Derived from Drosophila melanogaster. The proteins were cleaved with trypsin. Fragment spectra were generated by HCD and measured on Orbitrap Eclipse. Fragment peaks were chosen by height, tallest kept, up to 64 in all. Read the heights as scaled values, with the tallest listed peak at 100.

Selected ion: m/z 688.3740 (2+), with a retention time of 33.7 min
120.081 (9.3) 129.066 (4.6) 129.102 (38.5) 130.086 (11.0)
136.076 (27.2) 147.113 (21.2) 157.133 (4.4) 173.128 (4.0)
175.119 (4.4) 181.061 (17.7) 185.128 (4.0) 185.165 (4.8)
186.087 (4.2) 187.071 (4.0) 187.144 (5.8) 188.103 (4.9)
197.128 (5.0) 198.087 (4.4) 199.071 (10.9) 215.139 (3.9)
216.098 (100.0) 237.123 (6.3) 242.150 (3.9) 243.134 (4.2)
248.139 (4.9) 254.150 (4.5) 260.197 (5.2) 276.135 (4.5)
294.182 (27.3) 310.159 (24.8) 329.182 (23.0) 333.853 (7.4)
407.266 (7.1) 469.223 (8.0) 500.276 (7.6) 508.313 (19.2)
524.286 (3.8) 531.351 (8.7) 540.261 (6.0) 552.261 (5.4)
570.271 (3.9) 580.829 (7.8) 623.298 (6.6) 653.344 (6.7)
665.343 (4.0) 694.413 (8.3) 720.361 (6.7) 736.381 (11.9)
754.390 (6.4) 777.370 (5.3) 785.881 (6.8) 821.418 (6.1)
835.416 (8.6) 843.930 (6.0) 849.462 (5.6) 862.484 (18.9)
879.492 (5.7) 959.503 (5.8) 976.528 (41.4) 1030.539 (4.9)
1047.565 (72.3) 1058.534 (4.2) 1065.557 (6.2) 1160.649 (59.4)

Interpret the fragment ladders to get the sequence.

For precursor m/z 688.3740 and charge 2+: neutral mass 1374.733 Da.

Starting from water plus a proton (19.018), the y series reads from the C-terminus:
y1 147.113: +128.095 = K
y2 294.182: +147.069 = F
y3 407.266: +113.084 = L/I
y4 508.313: +101.047 = T
y5 862.484: +354.171 = K(+226.08)
y6 976.528: +114.044 = N
y7 1047.565: +71.037 = A
y8 1160.649: +113.084 = L/I
The whole peptide (MH+) lies 215.09 above the last y ion, matching possibly N + T, or Q + S

b series read N-terminus first; origin at a proton (1.007):
b2 216.098: +215.091 = possibly N + T, or Q + S
b3 329.182: +113.084 = L/I

Partial sequence: <215.091>LANK(bio)TLFK. Each L may be isoleucine.

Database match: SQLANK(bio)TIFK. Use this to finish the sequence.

215.091: SQ, 215.091 by calculation
The peptide's calculated mass is 1374.733 Da.

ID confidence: fairly high, 90%
Fragment ions: 120.081: immonium F | 129.102: y1-18 | 130.086: y1-17 | 147.113: y1 | 157.133: internal LA-28 | 185.128: internal LA | 186.087: internal AN | 187.144: internal TI-28 | 188.103: a2 | 197.128: internal TI-18 | 198.087: b2-18 | 199.071: b2-17 | 215.139: internal TI | 216.098: b2 | 242.150: internal QL | 294.182: y2 | 329.182: b3 | 407.266: y3 | 469.223: internal NK(bio) | 508.313: y4 | 524.286: y7^2+ | 540.261: internal ANK(bio) | 552.261: internal NK(bio)T-18 | 570.271: internal NK(bio)T | 580.829: y8^2+ | 653.344: internal LANK(bio) | 862.484: y5 | 959.503: y6-17 | 976.528: y6 | 1030.539: y7-17 | 1047.565: y7 | 1160.649: y8